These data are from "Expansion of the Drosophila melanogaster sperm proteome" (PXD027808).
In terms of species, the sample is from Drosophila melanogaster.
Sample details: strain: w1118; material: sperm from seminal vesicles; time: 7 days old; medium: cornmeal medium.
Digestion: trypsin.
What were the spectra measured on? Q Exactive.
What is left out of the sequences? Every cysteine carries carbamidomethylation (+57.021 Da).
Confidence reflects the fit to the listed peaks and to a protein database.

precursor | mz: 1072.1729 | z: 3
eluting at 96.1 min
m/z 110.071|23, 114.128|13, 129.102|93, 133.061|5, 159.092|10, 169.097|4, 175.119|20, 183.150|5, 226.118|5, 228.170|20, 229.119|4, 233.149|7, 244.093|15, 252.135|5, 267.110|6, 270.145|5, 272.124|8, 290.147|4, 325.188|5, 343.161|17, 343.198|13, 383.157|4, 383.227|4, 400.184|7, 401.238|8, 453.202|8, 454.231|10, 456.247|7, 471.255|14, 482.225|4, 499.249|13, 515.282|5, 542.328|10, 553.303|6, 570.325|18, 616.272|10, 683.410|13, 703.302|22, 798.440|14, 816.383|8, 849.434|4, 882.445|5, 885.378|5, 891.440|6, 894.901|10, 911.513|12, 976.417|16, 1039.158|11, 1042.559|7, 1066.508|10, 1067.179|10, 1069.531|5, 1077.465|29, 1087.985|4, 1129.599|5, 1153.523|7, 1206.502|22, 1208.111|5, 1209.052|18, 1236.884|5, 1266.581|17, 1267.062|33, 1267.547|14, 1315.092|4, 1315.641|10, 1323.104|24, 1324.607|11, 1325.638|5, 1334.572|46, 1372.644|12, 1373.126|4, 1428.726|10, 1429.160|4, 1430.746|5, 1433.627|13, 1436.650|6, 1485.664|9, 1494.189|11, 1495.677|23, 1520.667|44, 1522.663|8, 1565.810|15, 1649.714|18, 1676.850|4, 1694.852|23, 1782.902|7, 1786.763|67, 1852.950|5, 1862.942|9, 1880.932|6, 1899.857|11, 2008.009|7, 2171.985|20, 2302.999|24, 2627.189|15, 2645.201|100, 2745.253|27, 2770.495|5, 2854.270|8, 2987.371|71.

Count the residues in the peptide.
Residues: 26.

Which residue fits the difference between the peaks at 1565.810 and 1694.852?
The peaks are 129.042 apart, matching glutamate (E) with residue mass 129.043.

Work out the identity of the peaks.
immonium H at 110.071 | immonium W at 159.092 | y1 at 175.119 | b2 at 228.170 | internal ID at 229.119 | internal DQ at 244.093 | internal HE at 267.110 | y2 at 290.147 | b3-H2O at 325.188 | internal DQV at 343.161 | b3 at 343.198 | y6-NH3++ at 400.184 | y3 at 453.202 | b4-NH3 at 454.231 | internal DQVI at 456.247 | b4 at 471.255 | a5 at 542.328 | b5-NH3 at 553.303 | b5 at 570.325 | y4 at 616.272 | b6 at 683.410 | y5 at 703.302 | b7 at 798.440 | y6 at 816.383 | b15-H2O++ at 882.445 | y14-NH3++ at 885.378 | b15++ at 891.440 | b8 at 911.513 | y7 at 976.417 | y25+++ at 1039.158 | b9 at 1042.559 | parent-NH3+++ at 1066.508 | b18++ at 1069.531 | y8 at 1077.465 | b10 at 1129.599 | y9 at 1206.502 | y19++ at 1209.052 | y20++ at 1266.581 | y21++ at 1323.104 | y10 at 1334.572 | y22++ at 1372.644 | b23-NH3++ at 1373.126 | y11 at 1433.627 | y23++ at 1436.650 | y24-NH3++ at 1485.664 | y24++ at 1494.189 | y12 at 1520.667 | b13 at 1565.810 | y13 at 1649.714 | b14-H2O at 1676.850 | b14 at 1694.852 | y14 at 1786.763 | a16 at 1852.950 | b16-H2O at 1862.942 | b16 at 1880.932 | y15 at 1899.857 | y21-H2O at 2627.189 | y21 at 2645.201 | b23-NH3 at 2745.253 | y23-H2O at 2854.270 | y24 at 2987.371

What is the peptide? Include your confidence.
{"VKDQVIDIMSWIHESVQETCLSYYDR": "99%"}